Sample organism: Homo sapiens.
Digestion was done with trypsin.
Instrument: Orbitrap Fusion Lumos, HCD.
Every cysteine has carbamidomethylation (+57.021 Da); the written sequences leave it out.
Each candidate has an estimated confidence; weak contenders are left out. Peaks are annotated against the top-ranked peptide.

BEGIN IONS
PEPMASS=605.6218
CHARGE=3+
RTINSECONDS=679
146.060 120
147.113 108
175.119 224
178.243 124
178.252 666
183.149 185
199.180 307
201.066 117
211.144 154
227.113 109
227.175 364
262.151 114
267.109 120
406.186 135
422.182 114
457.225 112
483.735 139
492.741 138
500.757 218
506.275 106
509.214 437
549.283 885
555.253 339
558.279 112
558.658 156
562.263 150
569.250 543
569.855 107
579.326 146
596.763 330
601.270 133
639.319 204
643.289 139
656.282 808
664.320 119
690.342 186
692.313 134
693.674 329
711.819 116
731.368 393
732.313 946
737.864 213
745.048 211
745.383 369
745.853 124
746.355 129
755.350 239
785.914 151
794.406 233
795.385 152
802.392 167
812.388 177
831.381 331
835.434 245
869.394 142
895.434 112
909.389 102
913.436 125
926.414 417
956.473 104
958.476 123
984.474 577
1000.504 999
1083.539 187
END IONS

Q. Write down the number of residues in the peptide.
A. 15 residues long.

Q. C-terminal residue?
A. That is arginine (R).

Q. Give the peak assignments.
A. 175.119 (y1) | 406.186 (y3) | 569.250 (y4) | 732.313 (y5) | 831.381 (y6) | 812.388 (b7) | 913.436 (b8) | 457.225 (b8(2+)) | 984.474 (b9) | 492.741 (b9(2+)) | 1083.539 (b10) | 895.434 (b8-H2O) | 483.735 (b9-H2O(2+)) | 956.473 (a9)

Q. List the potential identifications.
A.
#1 NSLRPEDTAVYYCAR, 99%

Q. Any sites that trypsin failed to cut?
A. No, none.

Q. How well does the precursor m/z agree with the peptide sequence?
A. From the calculated m/z, 605.6212, an error of +1.0 ppm follows.

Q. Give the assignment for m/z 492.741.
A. m/z 492.741 is b9(2+): the first 9 residues (NSLRPEDTA), charge 2+.